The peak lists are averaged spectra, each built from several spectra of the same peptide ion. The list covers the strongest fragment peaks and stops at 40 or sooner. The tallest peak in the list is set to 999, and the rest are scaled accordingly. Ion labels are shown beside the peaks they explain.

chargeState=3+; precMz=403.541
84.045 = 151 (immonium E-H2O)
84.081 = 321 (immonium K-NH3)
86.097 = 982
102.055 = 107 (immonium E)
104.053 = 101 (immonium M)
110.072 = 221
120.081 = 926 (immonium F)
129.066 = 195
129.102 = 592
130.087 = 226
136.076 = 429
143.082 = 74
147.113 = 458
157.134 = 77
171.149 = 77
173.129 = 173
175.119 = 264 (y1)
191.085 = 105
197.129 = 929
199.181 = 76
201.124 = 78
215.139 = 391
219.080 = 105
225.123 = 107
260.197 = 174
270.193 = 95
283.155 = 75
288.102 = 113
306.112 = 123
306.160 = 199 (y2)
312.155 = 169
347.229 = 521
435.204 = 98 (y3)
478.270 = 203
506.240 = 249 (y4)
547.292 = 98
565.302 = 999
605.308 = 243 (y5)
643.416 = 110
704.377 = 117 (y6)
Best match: FNDKVVAEMR
How sure: secure
Modified residues: none
Calculated monoisotopic mass: 1207.6019 Da
Protein match: Arginine N-succinyltransferase (astA, P0AE37)
Protein positions: 155-164

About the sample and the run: The biological source of the sample is Escherichia coli. Tandem mass spectra were obtained by HCD.